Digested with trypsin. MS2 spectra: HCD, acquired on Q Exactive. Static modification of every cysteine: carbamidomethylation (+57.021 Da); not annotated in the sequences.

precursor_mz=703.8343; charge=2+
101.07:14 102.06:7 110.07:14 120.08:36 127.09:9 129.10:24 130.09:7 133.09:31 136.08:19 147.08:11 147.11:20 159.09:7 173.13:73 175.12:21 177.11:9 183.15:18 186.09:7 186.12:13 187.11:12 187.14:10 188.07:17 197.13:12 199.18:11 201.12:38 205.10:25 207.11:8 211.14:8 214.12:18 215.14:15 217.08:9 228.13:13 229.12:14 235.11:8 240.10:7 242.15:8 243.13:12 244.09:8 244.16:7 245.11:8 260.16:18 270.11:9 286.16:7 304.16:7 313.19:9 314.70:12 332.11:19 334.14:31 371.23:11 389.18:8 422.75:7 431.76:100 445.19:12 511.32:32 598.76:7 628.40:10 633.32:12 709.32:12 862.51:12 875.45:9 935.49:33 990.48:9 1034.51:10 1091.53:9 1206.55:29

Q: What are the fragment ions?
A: 175.12 [y1], 304.16 [y2], 633.32 [y5], 875.45 [y7], 990.48 [y8], 1091.53 [y9], 1206.55 [y10], 201.12 [b2], 173.13 [a2], 102.06 [E immonium]

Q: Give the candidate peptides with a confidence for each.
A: TVDTDELTVEER (very high)

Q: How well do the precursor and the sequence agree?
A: The calculated m/z comes out at 703.8359, for an error of -2.3 ppm.

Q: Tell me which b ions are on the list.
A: b2.

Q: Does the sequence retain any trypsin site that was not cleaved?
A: None present.

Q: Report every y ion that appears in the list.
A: y1, y2, y5, y7, y8, y9 and y10.